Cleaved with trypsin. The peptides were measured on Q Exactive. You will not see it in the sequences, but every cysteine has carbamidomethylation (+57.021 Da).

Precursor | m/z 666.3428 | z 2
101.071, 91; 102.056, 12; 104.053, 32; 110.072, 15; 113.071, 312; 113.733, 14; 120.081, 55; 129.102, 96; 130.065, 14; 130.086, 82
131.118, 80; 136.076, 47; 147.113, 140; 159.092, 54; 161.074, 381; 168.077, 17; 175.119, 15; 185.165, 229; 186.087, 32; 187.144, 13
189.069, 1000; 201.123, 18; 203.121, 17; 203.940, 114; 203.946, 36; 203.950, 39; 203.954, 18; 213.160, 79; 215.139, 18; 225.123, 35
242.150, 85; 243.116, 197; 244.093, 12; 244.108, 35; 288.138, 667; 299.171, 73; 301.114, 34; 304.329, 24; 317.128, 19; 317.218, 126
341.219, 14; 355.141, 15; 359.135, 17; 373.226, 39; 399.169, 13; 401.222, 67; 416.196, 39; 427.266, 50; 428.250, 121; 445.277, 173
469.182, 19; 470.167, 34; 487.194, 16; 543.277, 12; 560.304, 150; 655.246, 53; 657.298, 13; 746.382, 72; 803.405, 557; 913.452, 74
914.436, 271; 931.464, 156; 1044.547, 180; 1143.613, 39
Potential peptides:
  GMVIQGWDQGLK | very strong, 99%
Modifications: none
Calculated mass: 1330.6704 Da
Error: +0.5 ppm
Intensity explained: 80%
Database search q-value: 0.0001
Precursor neutral mass: 1330.671 Da
Order not fixed by the main ion series: G1-M2, G10-L11
Peak assignments: b2 189.069; b3 288.138; y7 803.405; a2 161.074; y8-17 914.436; internal VI-28 185.165; y9 1044.547; y4 445.277; y8 931.464; y5 560.304; y1 147.113; y3 317.218; y4-17 428.250; y1-18 129.102; immonium Q 101.071; internal IQ 242.150; y1-17 130.086; internal VI 213.160; y8-18 913.452; internal IQG 299.171; y6 746.382; b4 401.222; immonium W 159.092; y4-18 427.266; a4 373.226; y10 1143.613; internal GW 244.108; internal DQG 301.114; immonium M 104.053; internal QG 186.087; internal GWD 359.135; internal QGWD 487.194; internal VIQ 341.219; internal DQ 244.093; y5-17 543.277